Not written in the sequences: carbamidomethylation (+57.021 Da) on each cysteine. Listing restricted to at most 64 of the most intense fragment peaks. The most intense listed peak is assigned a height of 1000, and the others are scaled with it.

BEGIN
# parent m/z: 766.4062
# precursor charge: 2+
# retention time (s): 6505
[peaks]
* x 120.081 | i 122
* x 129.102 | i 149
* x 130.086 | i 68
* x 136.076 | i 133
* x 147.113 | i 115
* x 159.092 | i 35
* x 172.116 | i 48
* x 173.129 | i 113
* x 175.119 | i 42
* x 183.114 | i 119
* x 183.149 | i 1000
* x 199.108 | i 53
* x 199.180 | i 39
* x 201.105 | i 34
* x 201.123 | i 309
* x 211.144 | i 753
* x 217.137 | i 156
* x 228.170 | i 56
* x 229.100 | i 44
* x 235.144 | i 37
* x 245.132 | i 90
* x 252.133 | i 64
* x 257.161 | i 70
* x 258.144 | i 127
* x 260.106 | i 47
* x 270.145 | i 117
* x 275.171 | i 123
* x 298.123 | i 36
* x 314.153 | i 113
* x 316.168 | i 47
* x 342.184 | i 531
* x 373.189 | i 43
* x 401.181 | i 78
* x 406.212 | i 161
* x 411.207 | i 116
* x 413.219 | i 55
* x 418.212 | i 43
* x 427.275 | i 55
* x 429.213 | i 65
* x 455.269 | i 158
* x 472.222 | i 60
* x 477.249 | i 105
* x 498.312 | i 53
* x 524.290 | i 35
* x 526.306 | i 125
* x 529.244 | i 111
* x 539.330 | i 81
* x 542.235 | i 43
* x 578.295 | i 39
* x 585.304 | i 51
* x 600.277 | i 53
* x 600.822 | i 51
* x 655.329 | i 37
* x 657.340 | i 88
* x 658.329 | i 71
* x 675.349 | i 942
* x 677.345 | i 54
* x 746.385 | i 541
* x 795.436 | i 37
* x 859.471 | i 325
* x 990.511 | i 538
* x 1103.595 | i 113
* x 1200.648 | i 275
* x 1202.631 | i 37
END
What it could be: {"ISMPIMLAPTAMQK": "50%", "ISMPIMIAPTAMQK": "50%"}
These differ only by I and L, which have the same mass.
Identified fragments (top candidate): [(129.102, "y1-H2O"), (130.086, "y1-NH3"), (147.113, "y1"), (173.129, "a2"), (183.114, "b2-H2O"), (183.149, "int(PI-CO)"), (199.108, "int(PT)"), (201.105, "int(MP-CO)"), (201.123, "b2"), (211.144, "int(PI)"), (217.137, "int(IM-CO)"), (229.100, "int(MP)"), (245.132, "int(IM)"), (252.133, "int(APT-H2O)"), (257.161, "y2-H2O"), (258.144, "y2-NH3"), (260.106, "int(MQ)"), (270.145, "int(APT)"), (275.171, "y2"), (314.153, "b3-H2O"), (316.168, "int(MLA)"), (342.184, "int(MPI)"), (406.212, "y3"), (411.207, "b4-H2O"), (413.219, "int(MLAP)"), (429.213, "b4"), (455.269, "int(PIML)"), (477.249, "y4"), (524.290, "b5-H2O"), (526.306, "int(PIMLA)"), (529.244, "int(PTAMQ)"), (578.295, "y5"), (600.822, "y11^2"), (655.329, "b6-H2O"), (657.340, "y6-H2O"), (675.349, "y6"), (746.385, "y7"), (859.471, "y8"), (990.511, "y9"), (1103.595, "y10"), (1200.648, "y11")]

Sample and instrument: Sample organism: Glycine max. The sample: material: leaf; setting: growth chamber, vermiculite; time: 28 days after planting. Proteolytic enzyme: trypsin. Acquisition instrument: Q Exactive HF.